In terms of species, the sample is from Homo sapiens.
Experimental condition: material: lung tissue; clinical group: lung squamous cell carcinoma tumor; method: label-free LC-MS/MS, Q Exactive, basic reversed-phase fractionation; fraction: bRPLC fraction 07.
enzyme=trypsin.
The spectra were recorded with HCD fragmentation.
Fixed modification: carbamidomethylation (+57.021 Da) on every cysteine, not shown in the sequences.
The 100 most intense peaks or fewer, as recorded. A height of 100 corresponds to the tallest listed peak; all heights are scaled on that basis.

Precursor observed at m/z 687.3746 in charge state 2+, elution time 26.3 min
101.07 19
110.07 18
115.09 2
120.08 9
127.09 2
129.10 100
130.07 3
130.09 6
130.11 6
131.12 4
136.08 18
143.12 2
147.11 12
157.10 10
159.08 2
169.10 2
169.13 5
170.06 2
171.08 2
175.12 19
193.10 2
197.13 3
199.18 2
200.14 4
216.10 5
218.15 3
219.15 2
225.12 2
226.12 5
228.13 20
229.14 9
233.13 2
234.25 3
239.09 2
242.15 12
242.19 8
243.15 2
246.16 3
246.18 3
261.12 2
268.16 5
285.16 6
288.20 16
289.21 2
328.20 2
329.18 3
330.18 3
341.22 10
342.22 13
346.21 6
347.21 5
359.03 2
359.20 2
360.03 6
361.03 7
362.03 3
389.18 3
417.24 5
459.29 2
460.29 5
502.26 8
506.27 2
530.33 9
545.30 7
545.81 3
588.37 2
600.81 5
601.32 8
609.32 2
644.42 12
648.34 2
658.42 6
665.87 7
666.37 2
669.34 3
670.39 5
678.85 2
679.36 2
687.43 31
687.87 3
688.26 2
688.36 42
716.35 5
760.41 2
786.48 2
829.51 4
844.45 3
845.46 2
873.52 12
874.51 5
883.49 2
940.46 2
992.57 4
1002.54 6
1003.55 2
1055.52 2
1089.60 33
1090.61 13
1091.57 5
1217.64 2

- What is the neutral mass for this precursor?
  A neutral mass of 1372.735 Da follows from (m/z − 1.00728) × 2.

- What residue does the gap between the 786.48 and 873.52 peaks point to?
  Peak-to-peak difference 87.04; matches serine (S), residue mass 87.03.

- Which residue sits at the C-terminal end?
  Arginine (R)

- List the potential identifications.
  1. (+43.01)-LQSESQKLEIR - very high, 99%

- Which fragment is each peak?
  - 101.07: immonium Q
- 129.10: a1
- 130.11: a1 isotope
- 157.10: b1
- 175.12: y1
- 216.10: int(QS)
- 242.19: int(KL)
- 285.16: b2
- 288.20: y2
- 289.21: y2 isotope
- 417.24: y3
- 530.33: y4
- 545.30: y9++
- 600.81: y10-NH3++
- 601.32: y10-NH3++ isotope
- 609.32: y10++
- 658.42: y5
- 678.85: prec-NH3++
- 786.48: y6
- 873.52: y7
- 940.46: b8-NH3
- 1002.54: y8
- 1003.55: y8 isotope
- 1089.60: y9
- 1090.61: y9 isotope
- 1217.64: y10